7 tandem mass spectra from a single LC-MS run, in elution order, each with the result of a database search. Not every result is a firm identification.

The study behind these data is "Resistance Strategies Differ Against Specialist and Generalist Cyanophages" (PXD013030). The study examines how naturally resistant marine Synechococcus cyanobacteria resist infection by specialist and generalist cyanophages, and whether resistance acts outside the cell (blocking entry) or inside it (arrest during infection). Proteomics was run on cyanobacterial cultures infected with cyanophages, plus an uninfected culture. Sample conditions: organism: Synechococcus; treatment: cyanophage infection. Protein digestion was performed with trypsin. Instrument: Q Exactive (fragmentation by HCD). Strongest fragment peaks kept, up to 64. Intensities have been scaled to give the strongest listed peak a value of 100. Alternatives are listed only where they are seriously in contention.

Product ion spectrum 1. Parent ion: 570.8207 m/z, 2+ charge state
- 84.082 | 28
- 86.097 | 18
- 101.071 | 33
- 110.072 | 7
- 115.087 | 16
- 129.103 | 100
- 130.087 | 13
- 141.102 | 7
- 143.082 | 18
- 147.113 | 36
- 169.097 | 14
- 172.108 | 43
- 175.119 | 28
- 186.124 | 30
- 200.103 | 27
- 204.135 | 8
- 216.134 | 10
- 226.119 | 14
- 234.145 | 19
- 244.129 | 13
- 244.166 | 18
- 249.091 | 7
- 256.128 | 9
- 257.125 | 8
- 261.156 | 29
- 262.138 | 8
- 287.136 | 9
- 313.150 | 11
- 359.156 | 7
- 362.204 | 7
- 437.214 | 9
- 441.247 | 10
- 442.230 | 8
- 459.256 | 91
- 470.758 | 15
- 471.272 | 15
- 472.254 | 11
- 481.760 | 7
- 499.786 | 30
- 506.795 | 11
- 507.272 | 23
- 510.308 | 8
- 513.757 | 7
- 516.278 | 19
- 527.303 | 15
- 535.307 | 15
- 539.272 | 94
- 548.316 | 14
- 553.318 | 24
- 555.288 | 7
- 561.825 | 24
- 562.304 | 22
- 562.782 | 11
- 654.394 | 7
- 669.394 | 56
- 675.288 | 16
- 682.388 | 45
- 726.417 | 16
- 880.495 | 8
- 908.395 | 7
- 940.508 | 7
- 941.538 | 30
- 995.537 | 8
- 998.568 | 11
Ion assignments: no assignments
Matches: none found

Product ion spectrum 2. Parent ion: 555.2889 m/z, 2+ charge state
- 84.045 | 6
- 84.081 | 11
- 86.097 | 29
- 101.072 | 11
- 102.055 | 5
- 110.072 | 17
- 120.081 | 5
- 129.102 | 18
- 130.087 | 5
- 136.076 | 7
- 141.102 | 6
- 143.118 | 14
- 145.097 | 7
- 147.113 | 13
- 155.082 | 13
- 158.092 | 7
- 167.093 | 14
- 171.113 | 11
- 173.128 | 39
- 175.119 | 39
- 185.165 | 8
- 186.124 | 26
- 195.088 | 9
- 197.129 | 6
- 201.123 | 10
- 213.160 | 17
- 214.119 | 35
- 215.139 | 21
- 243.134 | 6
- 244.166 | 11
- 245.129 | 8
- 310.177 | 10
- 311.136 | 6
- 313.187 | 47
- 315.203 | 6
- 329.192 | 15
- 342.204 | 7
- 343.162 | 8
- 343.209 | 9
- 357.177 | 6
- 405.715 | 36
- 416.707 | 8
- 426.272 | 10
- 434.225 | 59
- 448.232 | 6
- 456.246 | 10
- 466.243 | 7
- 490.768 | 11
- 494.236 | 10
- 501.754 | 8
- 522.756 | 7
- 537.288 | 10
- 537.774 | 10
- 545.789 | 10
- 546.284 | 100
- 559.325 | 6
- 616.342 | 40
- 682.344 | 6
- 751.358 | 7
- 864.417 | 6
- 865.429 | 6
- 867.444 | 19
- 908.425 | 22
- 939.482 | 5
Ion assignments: 175.119 (y1 +R), 559.325 (y5), 616.342 (y6 +G), 405.715 (y7++ +H[Carbamidomethyl]), 867.444 (y8 +G), 434.225 (y8++), 490.768 (y9++ +I), 243.134 (b2 +EI), 494.236 (b4 +GH[Carbamidomethyl]), 158.092 (y1-NH3), 102.055 (a1), 215.139 (a2), 466.243 (a4), 546.284 (p-H2O++), 143.118 (internal IG-CO), 171.113 (internal IG), 313.187 (internal GALA), 84.045 (immonium E-H2O), 86.097 (immonium L/I), 110.072 (immonium H)
Matches:
1. EIGH[Carbamidomethyl]GALAER (fair)

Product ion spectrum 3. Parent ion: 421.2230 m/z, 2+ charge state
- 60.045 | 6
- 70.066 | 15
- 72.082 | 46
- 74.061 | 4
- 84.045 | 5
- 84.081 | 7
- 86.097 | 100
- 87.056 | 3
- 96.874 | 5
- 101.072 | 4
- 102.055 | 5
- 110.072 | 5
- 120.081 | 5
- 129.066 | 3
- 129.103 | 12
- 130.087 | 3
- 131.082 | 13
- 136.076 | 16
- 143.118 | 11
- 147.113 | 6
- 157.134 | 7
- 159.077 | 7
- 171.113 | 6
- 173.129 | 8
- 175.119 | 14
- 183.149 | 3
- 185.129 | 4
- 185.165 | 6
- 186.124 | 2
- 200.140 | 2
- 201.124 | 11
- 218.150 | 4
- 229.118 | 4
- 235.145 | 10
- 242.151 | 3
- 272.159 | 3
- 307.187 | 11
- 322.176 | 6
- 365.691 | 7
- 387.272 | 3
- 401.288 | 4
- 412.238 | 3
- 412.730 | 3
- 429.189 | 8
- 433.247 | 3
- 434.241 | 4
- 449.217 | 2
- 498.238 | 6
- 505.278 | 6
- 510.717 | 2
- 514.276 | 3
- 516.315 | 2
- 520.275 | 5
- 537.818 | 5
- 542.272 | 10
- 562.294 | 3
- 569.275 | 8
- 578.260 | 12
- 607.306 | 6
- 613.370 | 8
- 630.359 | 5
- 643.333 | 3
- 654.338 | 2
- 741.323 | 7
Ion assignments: 147.113 (y1 +K), 498.238 (y4 +GFM[Oxidation]), 569.275 (y5 +A), 159.077 (b2 +SA), 272.159 (b3 +I), 129.103 (y1-H2O), 130.087 (y1-NH3), 434.241 (y4-CH4SO), 505.278 (y5-CH4SO), 60.045 (a1), 131.082 (a2), 242.151 (internal IAG), 84.081 (immonium K-NH3), 86.097 (immonium L/I), 120.081 (immonium F)
Matches:
1. SAIAGFM[Oxidation]K via the M+1 peak (speculative)

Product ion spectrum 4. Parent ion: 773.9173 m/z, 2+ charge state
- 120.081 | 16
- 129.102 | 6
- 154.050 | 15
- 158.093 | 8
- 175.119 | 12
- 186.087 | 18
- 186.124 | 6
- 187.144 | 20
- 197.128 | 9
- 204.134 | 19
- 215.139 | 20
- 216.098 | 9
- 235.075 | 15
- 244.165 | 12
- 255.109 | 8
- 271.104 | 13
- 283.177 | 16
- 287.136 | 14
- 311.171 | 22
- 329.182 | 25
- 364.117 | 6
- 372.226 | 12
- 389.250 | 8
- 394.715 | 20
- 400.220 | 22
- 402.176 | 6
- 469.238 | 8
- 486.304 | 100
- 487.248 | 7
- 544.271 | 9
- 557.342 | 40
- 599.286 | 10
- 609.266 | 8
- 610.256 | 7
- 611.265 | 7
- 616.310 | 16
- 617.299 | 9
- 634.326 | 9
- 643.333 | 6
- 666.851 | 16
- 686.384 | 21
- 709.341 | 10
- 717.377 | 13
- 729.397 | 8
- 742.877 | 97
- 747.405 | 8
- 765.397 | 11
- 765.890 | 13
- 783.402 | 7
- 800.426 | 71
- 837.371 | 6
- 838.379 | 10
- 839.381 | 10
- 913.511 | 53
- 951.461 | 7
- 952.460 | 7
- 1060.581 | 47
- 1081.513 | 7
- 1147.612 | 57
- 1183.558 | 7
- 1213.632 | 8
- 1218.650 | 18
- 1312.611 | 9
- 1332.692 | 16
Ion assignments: 204.134 (y2 +GK), 389.250 (y3 +K[Carbamidomethyl]), 486.304 (y4 +P), 557.342 (y5 +A), 686.384 (y6 +E), 800.426 (y7 +N), 913.511 (y8 +I), 1060.581 (y9 +F), 1147.612 (y10 +S), 1218.650 (y11 +A), 1332.692 (y12 +N), 666.851 (y12++), 717.377 (y13++ +T), 215.139 (b2 +LT), 329.182 (b3 +N), 400.220 (b4 +A), 487.248 (b5 +S), 634.326 (b6 +F), 747.405 (b7 +I), 129.102 (y1-H2O), 186.124 (y2-H2O), 372.226 (y3-NH3), 783.402 (y7-NH3), 197.128 (b2-H2O), 311.171 (b3-H2O), 469.238 (b5-H2O), 616.310 (b6-H2O), 617.299 (b6-NH3), 729.397 (b7-H2O), 187.144 (a2), 765.397 (p-NH3++), 158.093 (internal NA-CO), 186.087 (internal NA), 216.098 (internal TN), 283.177 (internal PK[Carbamidomethyl]), 287.136 (internal TNA), 120.081 (immonium F)
Matches:
1. LTNASFINEAPK[Carbamidomethyl]GK (fair)

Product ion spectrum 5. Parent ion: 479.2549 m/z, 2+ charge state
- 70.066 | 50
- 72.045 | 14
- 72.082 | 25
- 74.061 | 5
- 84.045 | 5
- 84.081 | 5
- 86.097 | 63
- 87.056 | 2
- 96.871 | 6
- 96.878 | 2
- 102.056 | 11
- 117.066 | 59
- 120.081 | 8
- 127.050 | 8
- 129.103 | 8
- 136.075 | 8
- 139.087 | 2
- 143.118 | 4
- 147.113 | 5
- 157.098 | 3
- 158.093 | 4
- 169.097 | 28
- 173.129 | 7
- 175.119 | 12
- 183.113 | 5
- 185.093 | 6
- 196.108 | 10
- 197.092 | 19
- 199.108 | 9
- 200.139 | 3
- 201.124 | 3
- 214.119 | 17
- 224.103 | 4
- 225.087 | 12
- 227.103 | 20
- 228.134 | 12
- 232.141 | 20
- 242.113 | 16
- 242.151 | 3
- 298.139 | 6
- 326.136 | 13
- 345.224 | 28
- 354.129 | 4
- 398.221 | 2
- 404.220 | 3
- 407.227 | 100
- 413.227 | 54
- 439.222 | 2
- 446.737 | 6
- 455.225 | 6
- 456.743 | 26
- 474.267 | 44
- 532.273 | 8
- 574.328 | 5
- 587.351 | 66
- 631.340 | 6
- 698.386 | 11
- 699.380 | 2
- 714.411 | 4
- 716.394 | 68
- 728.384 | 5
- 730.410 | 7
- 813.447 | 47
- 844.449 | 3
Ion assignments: 175.119 (y1 +R), 232.141 (y2 +G), 345.224 (y3 +I), 474.267 (y4 +E), 587.351 (y5 +L), 716.394 (y6 +E), 813.447 (y7 +P), 407.227 (y7++), 242.113 (b2 +[Carbamidomethyl]-SP), 158.093 (y1-NH3), 698.386 (y6-H2O), 398.221 (y7-H2O++), 224.103 (b2-H2O), 117.066 (a1), 214.119 (a2), 199.108 (internal PE-CO), 227.103 (internal PE), 70.066 (immonium P), 84.045 (immonium E-H2O), 86.097 (immonium L/I), 102.056 (immonium E)
Matches:
1. [Carbamidomethyl]-SPELEIGR (fair)

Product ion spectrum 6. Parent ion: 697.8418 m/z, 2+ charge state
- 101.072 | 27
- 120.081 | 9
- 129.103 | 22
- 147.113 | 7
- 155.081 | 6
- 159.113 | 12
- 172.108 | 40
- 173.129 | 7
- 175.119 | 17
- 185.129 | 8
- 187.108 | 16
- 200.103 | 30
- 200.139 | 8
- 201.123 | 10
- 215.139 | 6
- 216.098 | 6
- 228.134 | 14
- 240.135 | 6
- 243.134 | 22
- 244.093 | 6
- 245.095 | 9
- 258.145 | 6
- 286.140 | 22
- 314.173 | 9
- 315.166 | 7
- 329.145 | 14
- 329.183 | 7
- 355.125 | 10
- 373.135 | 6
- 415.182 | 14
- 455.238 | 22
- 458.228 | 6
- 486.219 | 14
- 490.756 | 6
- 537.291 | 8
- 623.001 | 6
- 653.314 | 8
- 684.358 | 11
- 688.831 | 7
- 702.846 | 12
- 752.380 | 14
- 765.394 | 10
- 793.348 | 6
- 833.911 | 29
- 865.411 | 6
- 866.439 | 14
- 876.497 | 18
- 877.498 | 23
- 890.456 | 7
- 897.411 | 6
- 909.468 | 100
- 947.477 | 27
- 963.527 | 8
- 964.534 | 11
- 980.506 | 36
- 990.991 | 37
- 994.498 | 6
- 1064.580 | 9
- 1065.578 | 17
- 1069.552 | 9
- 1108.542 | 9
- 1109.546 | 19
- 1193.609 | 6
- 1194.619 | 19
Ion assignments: 147.113 (y1 +K), 537.291 (y5), 684.358 (y6 +F), 909.468 (y8 +PQ), 455.238 (y8++), 980.506 (y9 +A), 490.756 (y9++), 1109.546 (y10 +E), 286.140 (b3 +GDL), 415.182 (b4 +E), 486.219 (b5 +A), 129.103 (y1-H2O), 258.145 (a3), 458.228 (a5), 314.173 (internal LEA), 101.072 (immonium Q), 120.081 (immonium F)
Matches:
1. GDLEAPQFSTTTK (firm)
Modified residues: none
Error: -2.5 ppm
Termini: one end was not made by the enzyme

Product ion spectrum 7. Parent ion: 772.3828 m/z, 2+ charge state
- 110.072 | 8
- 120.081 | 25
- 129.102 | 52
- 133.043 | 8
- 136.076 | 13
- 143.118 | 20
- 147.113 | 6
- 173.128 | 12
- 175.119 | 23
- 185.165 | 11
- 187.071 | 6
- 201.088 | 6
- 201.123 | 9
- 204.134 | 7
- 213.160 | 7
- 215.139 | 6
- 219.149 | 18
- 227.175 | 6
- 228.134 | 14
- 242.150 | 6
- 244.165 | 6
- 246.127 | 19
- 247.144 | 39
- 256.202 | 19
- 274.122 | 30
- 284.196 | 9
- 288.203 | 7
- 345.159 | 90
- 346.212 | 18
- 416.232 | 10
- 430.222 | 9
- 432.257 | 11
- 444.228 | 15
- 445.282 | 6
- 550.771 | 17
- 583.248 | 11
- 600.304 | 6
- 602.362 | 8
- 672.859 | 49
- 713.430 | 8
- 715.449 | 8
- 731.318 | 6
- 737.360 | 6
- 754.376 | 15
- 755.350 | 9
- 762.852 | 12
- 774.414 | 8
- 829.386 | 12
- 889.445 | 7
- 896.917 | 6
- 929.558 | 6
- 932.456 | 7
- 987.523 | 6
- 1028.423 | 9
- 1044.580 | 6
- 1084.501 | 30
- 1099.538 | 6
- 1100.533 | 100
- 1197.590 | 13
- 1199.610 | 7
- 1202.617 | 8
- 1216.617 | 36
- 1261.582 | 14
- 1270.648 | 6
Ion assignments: 175.119 (y1 +R), 774.414 (y7), 889.445 (y8 +N[Deamidated]), 1100.533 (y11 +PGG), 550.771 (y11++), 1199.610 (y12 +V), 600.304 (y12++), 1270.648 (y13 +A), 274.122 (b2 +C[Carbamidomethyl]I), 345.159 (b3 +A), 444.228 (b4 +V), 133.043 (a1), 246.127 (a2), 416.232 (a4), 284.196 (internal IAV)
Matches:
1. C[Carbamidomethyl]IAVPGGN[Deamidated]DALSNVR (fair)